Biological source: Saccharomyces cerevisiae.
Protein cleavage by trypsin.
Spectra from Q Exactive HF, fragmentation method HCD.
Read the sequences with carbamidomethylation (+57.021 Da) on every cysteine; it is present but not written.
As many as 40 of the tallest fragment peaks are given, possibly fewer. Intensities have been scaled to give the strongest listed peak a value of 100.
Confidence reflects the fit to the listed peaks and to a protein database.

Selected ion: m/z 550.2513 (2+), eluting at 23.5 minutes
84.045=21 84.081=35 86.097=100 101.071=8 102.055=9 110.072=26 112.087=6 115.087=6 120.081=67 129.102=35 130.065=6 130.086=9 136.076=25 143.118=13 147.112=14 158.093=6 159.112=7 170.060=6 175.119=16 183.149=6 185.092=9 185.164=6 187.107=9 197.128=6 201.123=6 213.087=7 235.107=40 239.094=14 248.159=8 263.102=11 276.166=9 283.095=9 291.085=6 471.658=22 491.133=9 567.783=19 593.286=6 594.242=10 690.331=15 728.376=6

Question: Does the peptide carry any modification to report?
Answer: No modifications to list.

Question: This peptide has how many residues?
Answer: 9 residues in total.

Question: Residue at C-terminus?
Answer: Lysine (K).

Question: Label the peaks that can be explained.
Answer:
mz,ion
147.112,y1
248.159,y2
593.286,y5
690.331,y6
263.102,b2
129.102,y1-H2O
130.086,y1-NH3
235.107,a2
84.045,imm. E-H2O
84.081,imm. K-NH3
102.055,imm. E
120.081,imm. F

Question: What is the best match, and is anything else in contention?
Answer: DFFPDTETK
Probability: 99%

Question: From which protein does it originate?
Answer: Protein adenylyltransferase SelO, mitochondrial (FMP40, Q08968), residues 273 to 281.

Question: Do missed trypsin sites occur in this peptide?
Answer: Missed cleavages: none.

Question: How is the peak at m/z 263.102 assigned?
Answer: mz=263.102; ion=b2; description=the first 2 residues (DF), charge 1+

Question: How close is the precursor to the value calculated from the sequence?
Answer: theoretical_mz=550.2508; error=+1.0 ppm.